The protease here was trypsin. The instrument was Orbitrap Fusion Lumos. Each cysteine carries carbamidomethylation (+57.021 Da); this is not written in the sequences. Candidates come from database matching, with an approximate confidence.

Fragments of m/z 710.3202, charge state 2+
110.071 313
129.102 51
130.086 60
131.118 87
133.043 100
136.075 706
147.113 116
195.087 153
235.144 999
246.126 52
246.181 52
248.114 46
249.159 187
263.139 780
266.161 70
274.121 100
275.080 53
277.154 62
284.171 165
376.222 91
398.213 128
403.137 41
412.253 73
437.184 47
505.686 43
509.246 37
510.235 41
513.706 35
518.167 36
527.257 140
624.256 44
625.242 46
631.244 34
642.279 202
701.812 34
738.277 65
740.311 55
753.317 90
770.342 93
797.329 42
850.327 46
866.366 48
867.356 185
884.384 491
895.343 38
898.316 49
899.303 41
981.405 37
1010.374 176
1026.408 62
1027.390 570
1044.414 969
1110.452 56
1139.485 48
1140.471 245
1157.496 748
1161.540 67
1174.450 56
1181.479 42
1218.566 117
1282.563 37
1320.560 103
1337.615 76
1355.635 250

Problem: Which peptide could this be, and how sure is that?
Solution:
- VYLCNQDENHK | 99%

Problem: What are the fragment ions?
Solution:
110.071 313 Imm-H
129.102 51 y1-H2O
130.086 60 y1-NH3
131.118 87 n/a
133.043 100 Imm-C(cam)
136.075 706 Imm-Y
147.113 116 y1
195.087 153 n/a
235.144 999 a2
246.126 52 internal LC-CO
246.181 52 n/a
248.114 46 n/a
249.159 187 internal YL-CO
263.139 780 b2
266.161 70 y2-H2O
274.121 100 internal LC
275.080 53 internal CN
277.154 62 internal YL
284.171 165 y2
376.222 91 b3
398.213 128 y3
403.137 41 internal CNQ
412.253 73 n/a
437.184 47 internal YLC
505.686 43 n/a
509.246 37 y4-H2O
510.235 41 y4-NH3
513.706 35 y8-H2O(2+)
518.167 36 internal CNQD
527.257 140 y4
624.256 44 n/a
625.242 46 n/a
631.244 34 n/a
642.279 202 y5
701.812 34 parent-NH3(2+)
738.277 65 n/a
740.311 55 n/a
753.317 90 y6-NH3
770.342 93 y6
797.329 42 n/a
850.327 46 n/a
866.366 48 y7-H2O
867.356 185 y7-NH3
884.384 491 y7
895.343 38 n/a
898.316 49 n/a
899.303 41 n/a
981.405 37 n/a
1010.374 176 n/a
1026.408 62 y8-H2O
1027.390 570 y8-NH3
1044.414 969 y8
1110.452 56 n/a
1139.485 48 y9-H2O
1140.471 245 y9-NH3
1157.496 748 y9
1161.540 67 n/a
1174.450 56 n/a
1181.479 42 n/a
1218.566 117 n/a
1282.563 37 n/a
1320.560 103 y10
1337.615 76 n/a
1355.635 250 n/a